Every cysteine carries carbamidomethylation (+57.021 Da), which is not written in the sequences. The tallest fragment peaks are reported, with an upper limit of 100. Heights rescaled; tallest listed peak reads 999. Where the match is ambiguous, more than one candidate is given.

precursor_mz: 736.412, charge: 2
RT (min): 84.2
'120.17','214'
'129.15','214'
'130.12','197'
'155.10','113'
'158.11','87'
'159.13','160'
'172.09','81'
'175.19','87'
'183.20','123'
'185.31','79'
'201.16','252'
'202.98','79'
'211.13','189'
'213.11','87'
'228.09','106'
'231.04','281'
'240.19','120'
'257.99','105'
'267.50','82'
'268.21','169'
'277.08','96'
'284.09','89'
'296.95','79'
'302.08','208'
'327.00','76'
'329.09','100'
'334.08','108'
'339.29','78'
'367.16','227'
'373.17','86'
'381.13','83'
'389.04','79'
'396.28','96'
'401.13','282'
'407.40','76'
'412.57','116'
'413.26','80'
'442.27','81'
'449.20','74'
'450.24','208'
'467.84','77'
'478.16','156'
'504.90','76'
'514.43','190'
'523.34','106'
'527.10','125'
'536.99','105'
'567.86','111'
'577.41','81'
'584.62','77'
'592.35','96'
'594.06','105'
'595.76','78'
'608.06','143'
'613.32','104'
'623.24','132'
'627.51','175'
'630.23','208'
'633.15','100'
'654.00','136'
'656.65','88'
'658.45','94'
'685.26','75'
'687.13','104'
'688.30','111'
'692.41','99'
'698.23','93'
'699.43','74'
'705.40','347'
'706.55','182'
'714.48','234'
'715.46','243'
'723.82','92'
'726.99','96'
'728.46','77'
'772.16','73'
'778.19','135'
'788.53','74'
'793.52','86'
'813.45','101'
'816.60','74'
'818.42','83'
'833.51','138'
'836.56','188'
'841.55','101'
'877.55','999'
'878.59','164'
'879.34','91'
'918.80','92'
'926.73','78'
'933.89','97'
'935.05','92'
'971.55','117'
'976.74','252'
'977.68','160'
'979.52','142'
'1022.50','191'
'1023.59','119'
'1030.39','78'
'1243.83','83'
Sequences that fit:
- EVGPLVYSLLPER (firm, 99%)
Modified residues: none
Chemical formula: C68H110N16O20
Neutral mass: 1470.809 Da
Fragment assignments:
175.19	y1
514.43	y4
627.51	y5
714.48	y6
877.55	y7
976.74	y8
594.06	y10 2+
1243.83	y11
211.13	b2-H2O
268.21	b3-H2O
577.41	b6-H2O
201.16	a2
878.59	y7 M+1
977.68	y8 M+1

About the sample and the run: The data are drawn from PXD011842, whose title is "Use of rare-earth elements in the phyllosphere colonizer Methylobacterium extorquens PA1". The analysed material came from Methylorubrum extorquens PA1. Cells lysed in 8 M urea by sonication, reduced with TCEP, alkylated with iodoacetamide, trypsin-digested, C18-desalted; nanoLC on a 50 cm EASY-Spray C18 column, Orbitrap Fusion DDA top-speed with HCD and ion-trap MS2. The sample: strain: PA1; material: bacterial cells. The digest was prepared with trypsin. How were the spectra acquired? On Orbitrap Fusion, using HCD. Fragment masses are of low resolution, good to about 0.5 m/z.